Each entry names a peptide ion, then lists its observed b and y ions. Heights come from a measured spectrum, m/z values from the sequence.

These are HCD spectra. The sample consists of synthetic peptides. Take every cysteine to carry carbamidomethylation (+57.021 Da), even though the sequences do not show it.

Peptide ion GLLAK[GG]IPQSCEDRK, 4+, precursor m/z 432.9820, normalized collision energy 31
147.113 ... 3 [y1]
152.111 ... 3 [y2 2+]
171.113 ... 14 [b2]
209.624 ... 1 [y3 2+]
284.197 ... 8 [b3]
303.214 ... 10 [y2]
340.491 ... 14 [y8 3+]
354.161 ... 3 [y5 2+]
355.234 ... 4 [b4]
397.677 ... 6 [y6 2+]
418.241 ... 5 [y3]
458.898 ... 2 [y10 3+]
461.706 ... 8 [y7 2+]
482.577 ... 4 [y11 3+]
510.232 ... 100 [y8 2+]
520.272 ... 4 [y12 3+]
547.283 ... 7 [y4]
566.774 ... 16 [y9 2+]
597.372 ... 15 [b5]
687.843 ... 5 [y10 2+]
707.314 ... 8 [y5]
710.456 ... 1 [b6]
723.362 ... 5 [y11 2+]
794.346 ... 45 [y6]
922.405 ... 10 [y7]
1019.457 ... 21 [y8]
1132.542 ... 2 [y9]

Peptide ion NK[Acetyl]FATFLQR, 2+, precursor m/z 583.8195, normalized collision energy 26
175.119 ... 11 [y1]
252.134 ... 2 [b4 2+]
285.156 ... 79 [b2]
303.178 ... 9 [y2]
416.262 ... 10 [y3]
432.224 ... 23 [b3]
503.261 ... 6 [b4]
526.798 ... 12 [y8 2+]
563.330 ... 14 [y4]
664.378 ... 29 [y5]
735.415 ... 70 [y6]
882.483 ... 100 [y7]

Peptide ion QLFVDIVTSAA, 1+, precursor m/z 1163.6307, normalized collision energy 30
161.092 ... 3 [y2]
242.150 ... 95 [b2]
349.172 ... 4 [y4]
389.218 ... 80 [b3]
448.240 ... 2 [y5]
488.287 ... 25 [b4]
603.314 ... 100 [b5]
716.398 ... 46 [b6]
815.466 ... 15 [b7]
916.514 ... 3 [b8]